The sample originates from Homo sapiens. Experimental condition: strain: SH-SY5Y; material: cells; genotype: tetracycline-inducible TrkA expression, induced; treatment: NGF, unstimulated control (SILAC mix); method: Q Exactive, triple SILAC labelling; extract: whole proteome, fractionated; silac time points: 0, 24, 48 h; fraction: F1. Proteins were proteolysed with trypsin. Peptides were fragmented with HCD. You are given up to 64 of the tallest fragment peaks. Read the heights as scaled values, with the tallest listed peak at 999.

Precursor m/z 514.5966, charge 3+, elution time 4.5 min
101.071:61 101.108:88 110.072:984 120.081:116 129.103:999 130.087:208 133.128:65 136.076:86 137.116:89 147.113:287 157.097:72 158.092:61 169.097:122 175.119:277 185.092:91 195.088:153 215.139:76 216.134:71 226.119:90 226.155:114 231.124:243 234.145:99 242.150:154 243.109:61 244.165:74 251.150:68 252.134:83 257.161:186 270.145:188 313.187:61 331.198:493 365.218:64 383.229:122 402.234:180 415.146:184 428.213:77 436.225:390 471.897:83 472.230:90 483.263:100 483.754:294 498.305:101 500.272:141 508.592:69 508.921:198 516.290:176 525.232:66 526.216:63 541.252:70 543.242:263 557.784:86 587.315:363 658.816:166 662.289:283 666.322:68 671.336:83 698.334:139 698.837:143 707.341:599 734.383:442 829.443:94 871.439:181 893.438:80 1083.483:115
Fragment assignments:
* 147.11 = y1 +K
* 234.15 = y2 +S
* 331.20 = y3 +P
* 402.23 = y4 +A
* 587.32 = y6 +GQ
* 734.38 = y7 +F
* 871.44 = y8 +H
* 436.23 = y8^2
* 500.27 = y9^2 +K
* 557.78 = y10^2 +D
* 658.82 = y12^2 +SD
* 707.34 = y13^2 +P
* 471.90 = y13^3
* 226.16 = b2 +KP
* 313.19 = b3 +S
* 157.10 = b3^2
* 428.21 = b4 +D
* 543.24 = b5 +D
* 671.34 = b6 +K
* 698.33 = b13^2
* 129.10 = y1-18
* 130.09 = y1-17
* 216.13 = y2-18
* 525.23 = b5-18
* 526.22 = b5-17
* 101.11 = a1
* 508.59 = precursor-18^3
* 508.92 = precursor-17^3
* 169.10 = AP internal
* 185.09 = PS internal
* 415.15 = PSDD internal
* 101.07 = imm. Q
* 110.07 = imm. H
* 120.08 = imm. F
* 472.23 = y13^3 isotope
* 698.84 = b13^2 isotope
Suggested sequence: KPSDDKHFGQAPSK (99%)
Mods: none
Theoretical neutral mass: 1540.7634 Da
Error: +3.0 ppm
Backbone bonds with an ion: 12 of 13
Source protein: Regulation of nuclear pre-mRNA domain-containing protein 2 (RPRD2, Q5VT52)
Taxon: Homo sapiens
Measured neutral mass: 1540.768 Da